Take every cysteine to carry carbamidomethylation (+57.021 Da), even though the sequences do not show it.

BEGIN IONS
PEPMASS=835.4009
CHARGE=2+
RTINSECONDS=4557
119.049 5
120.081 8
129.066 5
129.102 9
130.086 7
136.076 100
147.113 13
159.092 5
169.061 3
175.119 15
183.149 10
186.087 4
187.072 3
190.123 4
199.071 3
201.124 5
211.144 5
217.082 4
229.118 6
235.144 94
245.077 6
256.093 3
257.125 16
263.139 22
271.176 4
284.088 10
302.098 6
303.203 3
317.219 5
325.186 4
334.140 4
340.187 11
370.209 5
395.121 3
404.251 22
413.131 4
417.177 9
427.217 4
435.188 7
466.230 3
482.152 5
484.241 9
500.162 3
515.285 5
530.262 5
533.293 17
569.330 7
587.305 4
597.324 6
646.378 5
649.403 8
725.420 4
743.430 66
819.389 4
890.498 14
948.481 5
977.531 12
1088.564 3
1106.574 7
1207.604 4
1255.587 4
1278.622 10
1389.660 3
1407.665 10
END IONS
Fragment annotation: 147.113 (y1); 317.219 (y3); 404.251 (y4); 533.293 (y5); 646.378 (y6); 743.430 (y7); 890.498 (y8); 977.531 (y9); 1106.574 (y10); 1278.622 (y12); 1407.665 (y13); 263.139 (b2); 129.102 (y1-H2O); 130.086 (y1-NH3); 515.285 (y5-H2O); 725.420 (y7-H2O); 1088.564 (y10-H2O); 1389.660 (y13-H2O); 235.144 (a2); 169.061 (int EG-H2O); 183.149 (int PI-CO); 187.072 (int EG); 199.071 (int ES-H2O); 201.124 (int VE-CO); 211.144 (int PI); 217.082 (int ES); 229.118 (int VE); 245.077 (int DE); 284.088 (int EGD-H2O); 302.098 (int EGD); 340.187 (int PIE); 427.217 (int PIES); 484.241 (int PIESG); 597.324 (int PIESGI); 120.081 (immonium F); 136.076 (immonium Y)
Peptide candidates:
#1 YVEGDESFPIESGIK | very strong
Chemical formula: C75H112N16O27 | Calculated mass: 1668.7883 Da | Bond coverage: 11 of 14 | Observed mass: 1668.787 Da | Residues whose order the peaks leave open: Y1-V2, G4-D5, G13-I14

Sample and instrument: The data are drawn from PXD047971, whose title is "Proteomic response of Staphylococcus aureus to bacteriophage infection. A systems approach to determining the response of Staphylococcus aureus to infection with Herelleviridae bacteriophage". In terms of species, the sample is from Staphylococcus aureus. Experimental condition: strain: SA191REV (sequence type 239); material: cells; medium: LB. Enzyme: trypsin. Instrument of acquisition: Q Exactive HF.